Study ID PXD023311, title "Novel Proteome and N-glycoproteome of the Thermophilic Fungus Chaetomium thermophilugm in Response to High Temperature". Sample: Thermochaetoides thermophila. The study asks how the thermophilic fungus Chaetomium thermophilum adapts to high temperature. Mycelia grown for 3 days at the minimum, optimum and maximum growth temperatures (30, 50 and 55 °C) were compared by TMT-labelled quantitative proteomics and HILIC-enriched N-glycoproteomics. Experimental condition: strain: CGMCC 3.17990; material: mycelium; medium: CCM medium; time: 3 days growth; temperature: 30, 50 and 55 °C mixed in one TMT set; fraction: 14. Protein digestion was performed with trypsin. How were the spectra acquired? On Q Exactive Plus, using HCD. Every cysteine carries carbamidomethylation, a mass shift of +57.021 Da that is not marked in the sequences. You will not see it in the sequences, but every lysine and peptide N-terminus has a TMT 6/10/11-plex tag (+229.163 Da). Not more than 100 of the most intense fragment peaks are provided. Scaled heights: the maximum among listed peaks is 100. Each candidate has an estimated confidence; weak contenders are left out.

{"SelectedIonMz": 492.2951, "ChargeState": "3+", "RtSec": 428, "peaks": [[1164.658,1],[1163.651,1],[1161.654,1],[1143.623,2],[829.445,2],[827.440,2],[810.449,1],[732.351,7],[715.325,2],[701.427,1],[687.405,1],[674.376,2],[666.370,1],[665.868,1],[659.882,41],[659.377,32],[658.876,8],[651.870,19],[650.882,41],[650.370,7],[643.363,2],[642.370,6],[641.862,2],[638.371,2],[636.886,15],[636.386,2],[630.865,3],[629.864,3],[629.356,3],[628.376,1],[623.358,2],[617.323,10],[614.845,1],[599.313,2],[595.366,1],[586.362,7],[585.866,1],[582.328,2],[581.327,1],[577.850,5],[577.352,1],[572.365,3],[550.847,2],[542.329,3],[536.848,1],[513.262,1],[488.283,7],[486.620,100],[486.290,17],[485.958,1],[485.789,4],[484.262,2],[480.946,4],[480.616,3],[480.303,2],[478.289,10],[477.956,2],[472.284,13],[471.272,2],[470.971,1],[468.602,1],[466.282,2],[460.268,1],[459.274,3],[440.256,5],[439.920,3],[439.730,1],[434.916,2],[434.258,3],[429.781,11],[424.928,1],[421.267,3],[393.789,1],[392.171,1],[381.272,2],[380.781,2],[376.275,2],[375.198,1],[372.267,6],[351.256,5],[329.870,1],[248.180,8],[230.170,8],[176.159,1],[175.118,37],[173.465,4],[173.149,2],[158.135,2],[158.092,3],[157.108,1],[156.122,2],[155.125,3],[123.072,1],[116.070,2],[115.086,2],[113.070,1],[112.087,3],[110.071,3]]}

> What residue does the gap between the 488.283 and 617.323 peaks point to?
The gap amounts to 129.040; the matching residue is glutamate (E) at residue mass 129.043.

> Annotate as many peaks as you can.
175.12 y1 +R; 375.20 y3 +AE; 488.28 y4 +I; 617.32 y5 +E; 732.35 y6 +D; 372.27 b2^2 +KR; 429.78 b3^2 +D; 550.85 b5^2 +EI; 586.36 b6^2 +A; 650.88 b7^2 +E; 157.11 y1-H2O; 158.09 y1-NH3; 599.31 y5-H2O; 715.33 y6-NH3; 421.27 b3-NH3^2; 485.79 b4-NH3^2; 542.33 b5-NH3^2; 577.35 b6-H2O^2; 577.85 b6-NH3^2; 642.37 b7-NH3^2; 486.29 prec-H2O^3; 486.62 prec-NH3^3; 112.09 Imm-R-NH3; 230.17 whole tag

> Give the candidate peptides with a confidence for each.
KRDEIAER [99%]

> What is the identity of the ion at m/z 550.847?
m/z 550.847: b5^2, the first 5 residues (KRDEI), charge 2+.

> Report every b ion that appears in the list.
b2, b3, b5, b6 and b7.

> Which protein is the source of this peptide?
Putative phosphatidylinositol transporter protein (CTHT_0017550, G0S2K5, Chaetomium thermophilum), residues 414 to 421.

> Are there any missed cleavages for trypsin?
2 in total, after K1 and R2.